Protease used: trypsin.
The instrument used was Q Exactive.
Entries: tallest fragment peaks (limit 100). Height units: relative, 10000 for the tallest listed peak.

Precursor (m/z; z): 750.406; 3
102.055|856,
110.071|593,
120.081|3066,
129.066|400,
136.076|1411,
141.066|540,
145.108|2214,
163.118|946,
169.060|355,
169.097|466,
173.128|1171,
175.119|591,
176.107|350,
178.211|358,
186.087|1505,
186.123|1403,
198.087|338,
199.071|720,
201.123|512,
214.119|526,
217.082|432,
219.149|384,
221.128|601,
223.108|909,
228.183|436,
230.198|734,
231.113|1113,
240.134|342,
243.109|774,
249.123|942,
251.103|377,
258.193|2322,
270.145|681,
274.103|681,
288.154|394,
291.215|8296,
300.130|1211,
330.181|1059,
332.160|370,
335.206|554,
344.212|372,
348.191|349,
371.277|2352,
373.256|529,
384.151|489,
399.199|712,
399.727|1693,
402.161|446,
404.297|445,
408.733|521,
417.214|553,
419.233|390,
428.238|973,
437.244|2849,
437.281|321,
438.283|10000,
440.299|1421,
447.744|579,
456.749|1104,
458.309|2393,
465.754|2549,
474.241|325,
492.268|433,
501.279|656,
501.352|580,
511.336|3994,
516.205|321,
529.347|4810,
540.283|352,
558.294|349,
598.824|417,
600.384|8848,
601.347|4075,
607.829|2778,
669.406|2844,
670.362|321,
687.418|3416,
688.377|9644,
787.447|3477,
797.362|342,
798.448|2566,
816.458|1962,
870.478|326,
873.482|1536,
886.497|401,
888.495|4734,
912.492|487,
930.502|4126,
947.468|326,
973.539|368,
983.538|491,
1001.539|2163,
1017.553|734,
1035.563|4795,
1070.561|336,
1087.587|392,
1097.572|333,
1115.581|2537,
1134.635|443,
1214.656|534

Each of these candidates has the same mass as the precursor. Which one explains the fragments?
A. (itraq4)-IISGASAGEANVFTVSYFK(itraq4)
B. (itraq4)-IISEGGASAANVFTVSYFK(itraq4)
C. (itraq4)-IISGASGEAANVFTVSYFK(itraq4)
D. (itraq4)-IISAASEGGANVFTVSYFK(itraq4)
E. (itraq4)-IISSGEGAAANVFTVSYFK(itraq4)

D - (itraq4)-IISAASEGGANVFTVSYFK(itraq4). For the b and y ions, the match counts are 15 for A, 15 for B, 15 for C, 20 for D and 15 for E.

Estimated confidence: confident, 99%
Ions assigned: {"102.055": "imm(E)", "120.081": "imm(F)", "129.066": "int(GA)", "136.076": "imm(Y)", "145.108": "intact tag", "173.128": "int(IS-CO)", "186.087": "int(AN)", "186.123": "int(NV-CO)", "199.071": "int(SE-H2O)", "201.123": "int(IS)", "214.119": "int(NV)", "217.082": "int(SE)", "221.128": "int(FT-CO)", "223.108": "int(SY-CO)", "230.198": "a1", "231.113": "int(FT-H2O)", "243.109": "int(GAN)", "249.123": "int(FT)", "251.103": "int(SY)", "258.193": "b1", "270.145": "int(TVS-H2O)", "274.103": "int(SEG)", "288.154": "int(TVS)", "291.215": "y1", "300.130": "int(GGAN)", "330.181": "int(VFT-H2O)", "348.191": "int(VFT)", "371.277": "b2", "438.283": "y2", "440.299": "b3-H2O", "458.309": "b3", "501.352": "a4", "511.336": "b4-H2O", "529.347": "b4", "600.384": "b5", "601.347": "y3", "669.406": "b6-H2O", "670.362": "y4-H2O", "687.418": "b6", "688.377": "y4", "787.447": "y5", "798.448": "b7-H2O", "816.458": "b7", "870.478": "y6-H2O", "873.482": "b8", "888.495": "y6", "912.492": "b9-H2O", "930.502": "b9", "973.539": "a10", "1001.539": "b10", "1017.553": "y7-H2O", "1035.563": "y7", "1087.587": "a11", "1097.572": "b11-H2O", "1115.581": "b11", "1134.635": "y8", "1214.656": "b12"}